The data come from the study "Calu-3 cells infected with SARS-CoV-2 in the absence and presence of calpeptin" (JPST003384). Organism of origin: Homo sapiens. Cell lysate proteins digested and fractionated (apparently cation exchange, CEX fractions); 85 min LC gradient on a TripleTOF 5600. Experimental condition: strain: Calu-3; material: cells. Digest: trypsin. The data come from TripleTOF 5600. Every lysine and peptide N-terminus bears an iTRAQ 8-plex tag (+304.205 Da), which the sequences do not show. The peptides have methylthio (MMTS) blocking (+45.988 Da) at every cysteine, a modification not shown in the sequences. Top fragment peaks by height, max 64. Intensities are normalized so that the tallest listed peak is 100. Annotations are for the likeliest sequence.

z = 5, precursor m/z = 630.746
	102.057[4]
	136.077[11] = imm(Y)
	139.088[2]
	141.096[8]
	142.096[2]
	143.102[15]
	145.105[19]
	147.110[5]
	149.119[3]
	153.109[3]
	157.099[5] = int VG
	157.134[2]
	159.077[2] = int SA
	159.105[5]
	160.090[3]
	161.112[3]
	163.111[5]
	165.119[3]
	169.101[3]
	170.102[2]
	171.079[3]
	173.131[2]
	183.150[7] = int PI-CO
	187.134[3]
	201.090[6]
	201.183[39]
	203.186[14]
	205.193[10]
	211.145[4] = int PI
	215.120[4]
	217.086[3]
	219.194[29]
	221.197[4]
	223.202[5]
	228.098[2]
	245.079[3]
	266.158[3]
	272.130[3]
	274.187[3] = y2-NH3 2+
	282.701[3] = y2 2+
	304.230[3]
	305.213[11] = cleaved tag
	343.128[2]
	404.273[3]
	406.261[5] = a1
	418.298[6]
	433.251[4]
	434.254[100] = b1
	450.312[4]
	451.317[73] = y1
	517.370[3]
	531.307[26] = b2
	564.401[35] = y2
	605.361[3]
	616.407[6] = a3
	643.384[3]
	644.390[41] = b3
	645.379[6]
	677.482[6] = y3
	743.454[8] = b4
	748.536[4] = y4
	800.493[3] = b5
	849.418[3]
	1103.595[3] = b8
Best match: EPIVGSTDYGKDEDSAEALLK, probability 99%
Modified residues: only the fixed ones; Molecular formula: C117[13C]21H225N32[15N]3O47; Calculated mass: 3148.6908 Da; Explained intensity: 58%; Cleavages seen: 10 of 20; Measured neutral mass: 3148.694 Da; Order not fixed by the main ion series: S6-D8, Y9-E17